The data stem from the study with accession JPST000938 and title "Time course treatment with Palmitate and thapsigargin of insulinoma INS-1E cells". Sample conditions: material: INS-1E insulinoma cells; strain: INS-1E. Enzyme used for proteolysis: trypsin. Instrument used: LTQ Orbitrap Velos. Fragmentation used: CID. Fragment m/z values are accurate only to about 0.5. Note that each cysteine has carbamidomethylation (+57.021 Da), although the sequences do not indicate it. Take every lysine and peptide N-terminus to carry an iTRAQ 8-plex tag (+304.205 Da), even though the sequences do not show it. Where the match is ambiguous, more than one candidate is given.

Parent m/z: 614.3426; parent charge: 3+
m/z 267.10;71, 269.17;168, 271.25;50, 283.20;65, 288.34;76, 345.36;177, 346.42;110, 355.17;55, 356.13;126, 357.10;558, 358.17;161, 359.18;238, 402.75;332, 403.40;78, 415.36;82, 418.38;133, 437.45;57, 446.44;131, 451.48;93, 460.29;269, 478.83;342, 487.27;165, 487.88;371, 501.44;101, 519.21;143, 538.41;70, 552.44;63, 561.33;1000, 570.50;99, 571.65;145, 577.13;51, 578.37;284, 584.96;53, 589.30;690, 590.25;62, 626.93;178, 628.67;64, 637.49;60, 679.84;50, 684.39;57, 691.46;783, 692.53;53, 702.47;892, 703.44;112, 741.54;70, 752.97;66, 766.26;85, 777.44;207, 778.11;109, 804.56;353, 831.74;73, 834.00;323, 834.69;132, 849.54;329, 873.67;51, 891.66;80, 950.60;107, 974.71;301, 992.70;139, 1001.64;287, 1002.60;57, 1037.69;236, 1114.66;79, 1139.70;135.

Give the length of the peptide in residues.
13 amino acid residues.

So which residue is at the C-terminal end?
Arginine, R.

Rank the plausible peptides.
LCLISTFLEDGIR - 0.99

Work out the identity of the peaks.
m/z 271.25: y2-NH3
m/z 288.34: y2
m/z 345.36: y3
m/z 418.38: b1
m/z 446.44: b5^2+
m/z 460.29: y4
m/z 487.88: b6-H2O^2+
m/z 519.21: y9^2+
m/z 570.50: b7^2+
m/z 578.37: b2
m/z 589.30: y5
m/z 590.25: y5 M+1
m/z 626.93: b8^2+
m/z 684.39: y6-H2O
m/z 691.46: b3 or b9^2+
m/z 702.47: y6
m/z 703.44: y6 M+1
m/z 777.44: b11^2+
m/z 804.56: b4
m/z 834.00: b12^2+
m/z 849.54: y7
m/z 873.67: b5-H2O
m/z 891.66: b5
m/z 950.60: y8
m/z 992.70: b6
m/z 1037.69: y9
m/z 1139.70: b7

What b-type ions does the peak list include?
b1, b2, b4, b5, b6, b7, b8, b11 and b12.

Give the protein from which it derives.
Surfeit locus protein 1 (Surf4, A0A8L2UMZ7, Rattus norvegicus), residues 34 to 46.